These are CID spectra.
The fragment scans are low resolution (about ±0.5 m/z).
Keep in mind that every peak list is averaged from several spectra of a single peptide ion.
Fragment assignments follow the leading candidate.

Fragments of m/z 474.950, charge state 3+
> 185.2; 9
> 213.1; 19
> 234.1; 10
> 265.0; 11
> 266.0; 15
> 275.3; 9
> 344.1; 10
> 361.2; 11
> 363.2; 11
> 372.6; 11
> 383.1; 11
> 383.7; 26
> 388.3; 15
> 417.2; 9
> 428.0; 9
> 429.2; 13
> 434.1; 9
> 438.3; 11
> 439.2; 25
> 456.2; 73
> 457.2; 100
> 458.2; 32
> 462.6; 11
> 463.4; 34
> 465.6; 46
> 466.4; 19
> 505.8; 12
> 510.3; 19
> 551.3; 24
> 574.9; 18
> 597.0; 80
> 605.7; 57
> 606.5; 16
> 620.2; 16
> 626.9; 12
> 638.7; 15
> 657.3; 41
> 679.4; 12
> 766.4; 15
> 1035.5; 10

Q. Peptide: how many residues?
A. Number of residues: 12.

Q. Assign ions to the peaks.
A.
ion	m/z
y3	388.3
y4	551.3
y5	679.4
y6	766.4
y6++	383.7
y7++	457.2
y10++	605.7
b2	213.1
b4	439.2
b5	510.3
b6	657.3
b7++	372.6
b9	1035.5
b10++	574.9
b11++	638.7
y10-H2O++	597.0
a2	185.2

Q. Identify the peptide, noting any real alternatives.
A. {"LVLIAFSQYLQK": "99%"}

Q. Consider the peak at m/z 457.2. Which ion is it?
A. What appears at m/z 457.2 is y7++, namely the last 7 residues (FSQYLQK), charge 2+.

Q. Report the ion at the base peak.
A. mz=457.2; ion=y7++; description=the last 7 residues (FSQYLQK), charge 2+